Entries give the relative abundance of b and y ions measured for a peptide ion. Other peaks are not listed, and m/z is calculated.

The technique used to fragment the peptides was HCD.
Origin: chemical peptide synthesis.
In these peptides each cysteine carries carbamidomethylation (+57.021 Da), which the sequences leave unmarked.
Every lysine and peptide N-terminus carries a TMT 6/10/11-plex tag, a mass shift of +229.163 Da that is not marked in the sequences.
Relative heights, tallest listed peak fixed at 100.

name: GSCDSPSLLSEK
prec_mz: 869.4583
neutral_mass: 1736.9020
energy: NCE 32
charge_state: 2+
mz: [287.192, 374.224, 376.276, 505.318, 534.254, 545.321, 592.350, 649.281, 705.434, 736.313, 818.518, 833.366, 905.551, 920.398, 1002.603, 1033.482, 1089.635, 1146.566, 1204.662, 1233.598, 1362.641, 1364.693, 1451.725]
ab: [6, 7, 38, 14, 6, 3, 34, 100, 18, 27, 7, 2, 5, 10, 28, 18, 54, 17, 5, 7, 12, 4, 3]
label: ["b1+", "b2+", "y1+", "y2+", "b3+", "y8++", "y3+", "b4+", "y4+", "b5+", "y5+", "b6+", "y6+", "b7+", "y7+", "b8+", "y8+", "b9+", "y9+", "b10+", "b11+", "y10+", "y11+"]

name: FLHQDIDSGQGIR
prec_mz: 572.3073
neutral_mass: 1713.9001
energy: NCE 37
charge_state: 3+
mz: [175.119, 288.203, 314.194, 345.224, 377.239, 378.224, 435.737, 473.283, 490.323, 492.279, 530.305, 549.793, 593.309, 613.300, 617.337, 621.819, 627.382, 685.849, 714.359, 732.363, 845.448, 870.467, 960.474, 1088.533]
ab: [21, 2, 20, 7, 45, 23, 85, 4, 100, 2, 15, 8, 2, 4, 66, 2, 46, 1, 5, 62, 29, 5, 36, 9]
label: ["y1+", "y2+", "b3++", "y3+", "b1+", "b4++", "b5++", "y4+", "b2+", "b6++", "y5+", "b7++", "b8++", "y11++", "y6+", "b9++", "b3+", "b10++", "b11++", "y7+", "y8+", "b5+", "y9+", "y10+"]

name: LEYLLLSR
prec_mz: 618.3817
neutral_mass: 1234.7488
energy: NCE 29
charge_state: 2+
mz: [175.119, 262.151, 343.254, 375.235, 472.297, 488.319, 601.403, 635.360, 748.444, 764.466, 861.528, 893.509, 974.612, 1061.644]
ab: [72, 5, 33, 11, 50, 9, 13, 31, 60, 46, 100, 52, 64, 43]
label: ["y1+", "y2+", "b1+", "y3+", "b2+", "y4+", "y5+", "b3+", "b4+", "y6+", "b5+", "y7+", "b6+", "b7+"]

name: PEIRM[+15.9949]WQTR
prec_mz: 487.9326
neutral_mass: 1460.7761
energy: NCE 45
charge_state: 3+
mz: [175.119, 276.167, 327.223, 363.229, 404.225, 436.747, 456.266, 569.350, 590.305]
ab: [70, 15, 3, 25, 21, 2, 100, 19, 27]
label: ["y1+", "y2+", "b1+", "b4++", "y3+", "b5++", "b2+", "b3+", "y4+"]

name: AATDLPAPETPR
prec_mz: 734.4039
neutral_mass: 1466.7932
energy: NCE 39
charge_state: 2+
mz: [175.119, 272.172, 301.207, 372.244, 373.219, 473.292, 588.319, 599.315, 670.352, 701.403, 767.405, 798.456, 869.493, 880.489, 995.516, 1095.588, 1096.563, 1167.600, 1196.636]
ab: [12, 20, 33, 20, 22, 9, 100, 9, 3, 37, 22, 7, 18, 51, 4, 3, 6, 7, 1]
label: ["y1+", "y2+", "b1+", "b2+", "y3+", "b3+", "b4+", "y5+", "y6+", "b5+", "y7+", "b6+", "b7+", "y8+", "y9+", "b9+", "y10+", "y11+", "b10+"]

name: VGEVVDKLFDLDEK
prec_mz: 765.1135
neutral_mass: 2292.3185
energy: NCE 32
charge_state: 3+
mz: [329.239, 376.276, 386.260, 505.318, 515.303, 593.366, 614.371, 620.345, 649.908, 713.440, 723.442, 733.429, 780.956, 790.950, 828.466, 837.498, 840.485, 848.456, 890.019, 895.011, 954.540, 959.532, 983.051, 995.525, 1108.609]
ab: [13, 11, 2, 29, 9, 11, 5, 7, 17, 5, 14, 100, 76, 6, 34, 7, 5, 10, 8, 31, 3, 7, 21, 10, 3]
label: ["b1+", "y1+", "b2+", "y2+", "b3+", "b7++", "b4+", "y3+", "b8++", "b5+", "b9++", "y4+", "b10++", "y9++", "b6+", "b11++", "y10++", "y5+", "y11++", "b12++", "y12++", "b13++", "y13++", "y6+", "y7+"]

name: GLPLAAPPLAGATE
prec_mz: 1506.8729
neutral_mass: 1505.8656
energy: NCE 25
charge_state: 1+
mz: [400.276, 497.328, 610.413, 658.341, 681.450, 752.487, 755.393, 826.430, 849.540, 897.468, 1059.676, 1107.604, 1130.714, 1187.735, 1258.772, 1359.820]
ab: [11, 1, 8, 1, 24, 100, 89, 7, 6, 1, 8, 16, 14, 2, 5, 5]
label: ["b2+", "b3+", "b4+", "y7+", "b5+", "b6+", "y8+", "y9+", "b7+", "y10+", "b9+", "y12+", "b10+", "b11+", "b12+", "b13+"]

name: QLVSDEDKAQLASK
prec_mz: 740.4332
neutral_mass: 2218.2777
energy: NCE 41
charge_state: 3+
mz: [358.229, 376.276, 463.308, 471.313, 534.345, 570.381, 602.395, 647.429, 657.413, 659.908, 687.387, 722.906, 724.430, 772.440, 775.488, 781.943, 786.935, 825.459, 843.477, 846.525, 874.993, 878.996, 901.483, 931.535, 1016.510]
ab: [100, 65, 33, 60, 47, 35, 49, 25, 8, 10, 14, 12, 14, 31, 17, 6, 21, 14, 6, 15, 7, 6, 12, 11, 36]
label: ["b1+", "y1+", "y2+", "b2+", "y3+", "b3+", "y7++", "y4+", "b4+", "y8++", "b8++", "b9++", "y9++", "b5+", "y5+", "y10++", "b10++", "y11++", "b11++", "y6+", "y12++", "b12++", "b6+", "y13++", "b7+"]

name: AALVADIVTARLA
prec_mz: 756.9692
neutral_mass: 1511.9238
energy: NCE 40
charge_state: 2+
mz: [203.139, 301.207, 359.240, 372.244, 430.277, 485.328, 531.325, 584.397, 630.393, 655.434, 655.903, 712.445, 743.477, 770.461, 858.504, 883.545, 929.541, 982.613, 1028.610, 1083.661, 1141.694, 1212.731]
ab: [6, 46, 7, 58, 9, 52, 5, 33, 6, 16, 18, 3, 81, 100, 11, 31, 19, 9, 20, 3, 14, 17]
label: ["y2+", "b1+", "y3+", "b2+", "y4+", "b3+", "y5+", "b4+", "y6+", "b5+", "b11++", "b12++", "y7+", "b6+", "y8+", "b7+", "y9+", "b8+", "y10+", "b9+", "y11+", "y12+"]